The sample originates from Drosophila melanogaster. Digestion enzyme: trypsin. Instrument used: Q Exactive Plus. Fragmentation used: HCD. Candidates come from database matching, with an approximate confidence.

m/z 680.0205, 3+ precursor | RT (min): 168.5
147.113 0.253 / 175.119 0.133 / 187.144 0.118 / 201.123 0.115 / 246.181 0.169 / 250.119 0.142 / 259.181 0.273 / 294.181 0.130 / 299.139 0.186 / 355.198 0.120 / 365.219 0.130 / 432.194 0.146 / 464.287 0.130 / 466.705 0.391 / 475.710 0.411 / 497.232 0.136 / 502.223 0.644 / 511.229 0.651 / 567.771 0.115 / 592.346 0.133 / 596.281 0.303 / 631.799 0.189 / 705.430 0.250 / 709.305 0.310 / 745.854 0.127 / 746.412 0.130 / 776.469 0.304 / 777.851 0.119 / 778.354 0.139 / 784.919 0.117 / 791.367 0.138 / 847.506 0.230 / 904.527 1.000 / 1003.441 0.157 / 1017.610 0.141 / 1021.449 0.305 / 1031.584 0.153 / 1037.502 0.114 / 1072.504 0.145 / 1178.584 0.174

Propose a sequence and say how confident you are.
FAHTHDPGSALGAALQVAFK
Match confidence: secure

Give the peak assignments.
y9 (904.527); b10^2 (511.229); b10-18^2 (502.223); b9^2 (475.710); b9-18^2 (466.705); b6 (709.305); b10 (1021.449); y7 (776.469); b12^2 (596.281); y1 (147.113); y6 (705.430); y8 (847.506); b13^2 (631.799); b10-18 (1003.441); b8^2 (432.194); y10 (1017.610); y5 (592.346); y3 (365.219); y4 (464.287); y2 (294.181); b11^2 (567.771)

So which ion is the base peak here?
That peak, m/z 904.527, is y9: the last 9 residues (GAALQVAFK), charge 1+.